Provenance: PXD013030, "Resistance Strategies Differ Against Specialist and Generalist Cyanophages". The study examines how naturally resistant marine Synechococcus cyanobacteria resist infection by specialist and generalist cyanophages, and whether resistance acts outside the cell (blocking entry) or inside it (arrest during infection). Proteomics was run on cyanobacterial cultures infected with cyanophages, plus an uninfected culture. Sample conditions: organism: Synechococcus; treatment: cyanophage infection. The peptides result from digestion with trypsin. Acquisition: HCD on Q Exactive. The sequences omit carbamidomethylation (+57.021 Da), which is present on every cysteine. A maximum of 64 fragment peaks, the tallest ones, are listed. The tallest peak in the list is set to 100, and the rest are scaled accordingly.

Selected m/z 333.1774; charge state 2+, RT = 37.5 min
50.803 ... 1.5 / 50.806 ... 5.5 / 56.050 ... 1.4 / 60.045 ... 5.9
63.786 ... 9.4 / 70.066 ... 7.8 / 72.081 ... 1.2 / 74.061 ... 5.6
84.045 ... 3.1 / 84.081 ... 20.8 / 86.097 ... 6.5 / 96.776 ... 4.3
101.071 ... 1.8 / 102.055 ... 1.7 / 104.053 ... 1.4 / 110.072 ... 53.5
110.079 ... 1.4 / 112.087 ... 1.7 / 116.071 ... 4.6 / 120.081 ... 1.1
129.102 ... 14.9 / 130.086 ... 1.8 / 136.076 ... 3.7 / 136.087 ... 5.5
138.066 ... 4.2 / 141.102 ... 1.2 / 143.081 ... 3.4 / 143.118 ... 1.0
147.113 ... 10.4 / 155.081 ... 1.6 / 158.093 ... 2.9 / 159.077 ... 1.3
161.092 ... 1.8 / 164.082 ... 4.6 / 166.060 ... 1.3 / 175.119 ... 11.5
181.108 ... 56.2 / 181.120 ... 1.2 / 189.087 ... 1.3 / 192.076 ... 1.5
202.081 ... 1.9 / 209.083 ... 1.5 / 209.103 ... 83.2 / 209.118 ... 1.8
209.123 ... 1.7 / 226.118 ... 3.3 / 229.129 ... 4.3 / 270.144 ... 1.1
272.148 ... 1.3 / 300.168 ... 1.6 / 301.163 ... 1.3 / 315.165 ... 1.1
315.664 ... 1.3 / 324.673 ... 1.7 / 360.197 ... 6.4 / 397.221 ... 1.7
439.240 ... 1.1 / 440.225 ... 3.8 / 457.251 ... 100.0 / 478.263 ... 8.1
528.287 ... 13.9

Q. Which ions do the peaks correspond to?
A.
mz,ion
175.12,y1
360.20,y4
457.25,y5
229.13,y5^2
528.29,y6
209.10,b2
158.09,y1-NH3
440.23,y5-NH3
181.11,a2
155.08,internal-PG
226.12,internal-APG
70.07,Imm-P
110.07,Imm-H
112.09,Imm-R-NH3

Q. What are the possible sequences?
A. HAPGAGR, 0.90